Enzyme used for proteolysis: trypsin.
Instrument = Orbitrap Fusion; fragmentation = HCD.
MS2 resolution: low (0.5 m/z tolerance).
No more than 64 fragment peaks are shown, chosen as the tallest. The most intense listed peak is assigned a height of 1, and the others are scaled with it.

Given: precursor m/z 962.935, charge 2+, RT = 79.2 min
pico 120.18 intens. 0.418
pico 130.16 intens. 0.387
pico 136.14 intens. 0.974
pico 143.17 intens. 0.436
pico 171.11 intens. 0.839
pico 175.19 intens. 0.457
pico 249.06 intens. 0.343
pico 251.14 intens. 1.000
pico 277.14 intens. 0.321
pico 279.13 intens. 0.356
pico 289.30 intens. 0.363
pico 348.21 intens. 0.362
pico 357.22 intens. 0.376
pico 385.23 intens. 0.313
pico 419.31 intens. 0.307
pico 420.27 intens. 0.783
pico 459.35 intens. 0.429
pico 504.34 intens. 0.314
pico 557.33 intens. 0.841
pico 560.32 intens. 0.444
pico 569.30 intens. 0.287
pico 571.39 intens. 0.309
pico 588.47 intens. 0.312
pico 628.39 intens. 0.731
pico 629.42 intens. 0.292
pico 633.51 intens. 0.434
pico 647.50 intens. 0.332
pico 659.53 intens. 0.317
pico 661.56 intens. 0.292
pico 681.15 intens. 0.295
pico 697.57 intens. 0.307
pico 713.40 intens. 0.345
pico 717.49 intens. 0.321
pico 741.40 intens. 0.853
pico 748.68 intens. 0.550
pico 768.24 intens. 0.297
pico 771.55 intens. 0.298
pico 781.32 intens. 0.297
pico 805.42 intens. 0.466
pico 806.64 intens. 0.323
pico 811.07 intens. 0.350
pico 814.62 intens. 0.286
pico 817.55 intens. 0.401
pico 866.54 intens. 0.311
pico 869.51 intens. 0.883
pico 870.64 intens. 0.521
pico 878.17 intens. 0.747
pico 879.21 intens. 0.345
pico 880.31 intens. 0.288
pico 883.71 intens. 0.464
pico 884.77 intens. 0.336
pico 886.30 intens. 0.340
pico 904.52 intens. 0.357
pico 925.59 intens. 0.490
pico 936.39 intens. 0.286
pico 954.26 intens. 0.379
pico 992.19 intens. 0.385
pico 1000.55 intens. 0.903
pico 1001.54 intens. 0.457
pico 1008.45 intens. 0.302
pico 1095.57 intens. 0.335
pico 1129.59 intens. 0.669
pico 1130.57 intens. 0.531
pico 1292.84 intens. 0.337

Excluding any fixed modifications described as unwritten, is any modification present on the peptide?
No, none to report.

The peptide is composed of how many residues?
Its length is 16 residues.

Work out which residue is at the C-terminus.
Residue: arginine (R).

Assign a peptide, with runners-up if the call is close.
AVADFEYEMQLAHMNR, 0.99

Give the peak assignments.
F immonium 120.18, Y immonium 136.14, a_2+ 143.17, b_2+ 171.11, y_1+ 175.19, y_2+ 289.30, b_4+ 357.22, y_3+ 420.27, b_5+ 504.34, y_4+ 557.33, y_5+ 628.39, y_5+ iso1 629.42, y_6+ 741.40, y_7+ 869.51, y_7+ iso1 870.64, y_14++ 878.17, b_8+ 925.59, prec-H2O++ 954.26, y_8+ 1000.55, y_8+ iso1 1001.54, y_9+ 1129.59, y_9+ iso1 1130.57, y_10+ 1292.84

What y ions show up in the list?
y1, y2, y3, y4, y5, y6, y7, y8, y9, y10 and y14.